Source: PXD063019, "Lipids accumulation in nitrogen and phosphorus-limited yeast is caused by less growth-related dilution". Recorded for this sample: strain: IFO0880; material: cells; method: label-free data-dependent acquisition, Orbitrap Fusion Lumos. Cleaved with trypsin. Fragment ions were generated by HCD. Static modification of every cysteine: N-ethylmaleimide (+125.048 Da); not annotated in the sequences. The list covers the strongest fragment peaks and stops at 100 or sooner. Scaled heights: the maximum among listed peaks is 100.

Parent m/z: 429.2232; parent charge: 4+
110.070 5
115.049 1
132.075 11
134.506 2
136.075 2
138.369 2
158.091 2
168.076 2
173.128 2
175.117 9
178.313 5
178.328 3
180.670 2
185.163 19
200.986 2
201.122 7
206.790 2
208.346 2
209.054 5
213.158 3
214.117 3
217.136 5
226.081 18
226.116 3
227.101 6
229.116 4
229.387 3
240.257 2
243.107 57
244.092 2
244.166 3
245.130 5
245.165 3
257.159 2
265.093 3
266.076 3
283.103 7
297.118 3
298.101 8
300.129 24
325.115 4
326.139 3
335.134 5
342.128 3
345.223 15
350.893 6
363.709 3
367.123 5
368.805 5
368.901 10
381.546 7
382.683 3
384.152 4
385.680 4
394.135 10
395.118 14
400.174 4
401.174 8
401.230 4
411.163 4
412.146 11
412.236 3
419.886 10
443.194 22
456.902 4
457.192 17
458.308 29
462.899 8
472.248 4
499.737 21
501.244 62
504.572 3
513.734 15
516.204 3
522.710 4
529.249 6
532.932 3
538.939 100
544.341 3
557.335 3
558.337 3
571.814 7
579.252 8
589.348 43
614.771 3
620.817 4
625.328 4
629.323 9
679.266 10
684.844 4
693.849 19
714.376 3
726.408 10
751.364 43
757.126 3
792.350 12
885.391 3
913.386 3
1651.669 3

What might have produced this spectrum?
* VLDEDRYPHMIAVR (99%)

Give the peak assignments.
immonium H at 110.070 | immonium Y at 136.075 | y1-NH3 at 158.091 | y1 at 175.117 | a2 at 185.163 | internal-LD-CO at 201.122 | b2 at 213.158 | internal-MI-CO at 217.136 | internal-LD at 229.116 | internal-MI at 245.130 | y2-NH3 at 257.159 | y3 at 345.223 | y6²⁺ at 363.709 | y9³⁺ at 381.546 | internal-EDR at 401.174 | y7²⁺ at 412.236 | y10³⁺ at 419.886 | y4 at 458.308 | y11³⁺ at 462.899 | y12³⁺ at 501.244 | internal-DEDR at 516.204 | y13³⁺ at 538.939 | y9²⁺ at 571.814 | y5 at 589.348 | y10-NH3²⁺ at 620.817 | y10²⁺ at 629.323 | y11-H2O²⁺ at 684.844 | y11²⁺ at 693.849 | y6 at 726.408 | y12²⁺ at 751.364

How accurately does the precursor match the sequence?
theoretical_mz=429.2240; error=-1.8 ppm.

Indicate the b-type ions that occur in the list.
b2.

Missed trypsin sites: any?
After R6; 1 in total.